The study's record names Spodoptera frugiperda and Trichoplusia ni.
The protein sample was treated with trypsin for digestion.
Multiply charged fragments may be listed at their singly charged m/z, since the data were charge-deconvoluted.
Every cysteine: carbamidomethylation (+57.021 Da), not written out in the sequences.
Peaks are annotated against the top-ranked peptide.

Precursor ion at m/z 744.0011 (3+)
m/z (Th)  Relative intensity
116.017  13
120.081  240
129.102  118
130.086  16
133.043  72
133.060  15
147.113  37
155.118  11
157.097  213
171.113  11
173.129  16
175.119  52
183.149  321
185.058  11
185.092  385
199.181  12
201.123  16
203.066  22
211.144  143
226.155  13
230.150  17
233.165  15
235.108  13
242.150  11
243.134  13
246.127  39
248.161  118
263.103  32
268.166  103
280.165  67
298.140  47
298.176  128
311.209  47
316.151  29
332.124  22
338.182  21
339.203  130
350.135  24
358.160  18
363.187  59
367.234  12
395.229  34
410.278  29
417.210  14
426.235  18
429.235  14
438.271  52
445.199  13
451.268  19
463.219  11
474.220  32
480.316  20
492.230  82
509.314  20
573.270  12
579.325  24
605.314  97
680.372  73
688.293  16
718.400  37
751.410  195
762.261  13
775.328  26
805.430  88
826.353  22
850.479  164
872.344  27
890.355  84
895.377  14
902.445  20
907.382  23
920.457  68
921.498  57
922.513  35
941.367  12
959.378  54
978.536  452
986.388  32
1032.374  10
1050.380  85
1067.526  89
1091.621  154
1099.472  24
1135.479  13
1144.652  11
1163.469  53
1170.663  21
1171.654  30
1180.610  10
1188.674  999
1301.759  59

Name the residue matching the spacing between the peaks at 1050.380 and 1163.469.
The residue mass of leucine or isoleucine (L/I) is 113.084, which matches the gap of 113.089.

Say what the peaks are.
120.08 (imm. F) | 129.10 (y1-H2O) | 130.09 (y1-NH3) | 133.04 (imm. C(cam)) | 147.11 (y1) | 226.16 (b2) | 230.15 (y2-H2O) | 248.16 (y2) | 280.17 (b3-NH3) | 298.14 (internal-PAE) | 316.15 (internal-DSL) | 332.12 (internal-FDS-H2O) | 350.14 (internal-FDS) | 358.16 (internal-IED) | 363.19 (y3) | 426.24 (b4) | 429.24 (internal-DSLI) | 463.22 (internal-LFDS) | 474.22 (y4-H2O) | 492.23 (y4) | 573.27 (b5) | 605.31 (y5) | 688.29 (b6) | 718.40 (y6) | 775.33 (b7) | 805.43 (y7) | 826.35 (b8-CH4SO) | 872.34 (b8-H2O) | 890.36 (b8) | 902.45 (y8-H2O) | 920.46 (y8) | 986.39 (b9-CH4SO) | 1032.37 (b9-H2O) | 1050.38 (b9) | 1067.53 (y9) | 1099.47 (b10-CH4SO) | 1135.48 (a10) | 1163.47 (b10) | 1180.61 (y10)

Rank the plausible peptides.
KPAEM(ox)DSDCLFDSLIEDTK (confidence 0.99)

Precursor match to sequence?
m/z calculated: 744.0012. Resulting error: -0.1 ppm.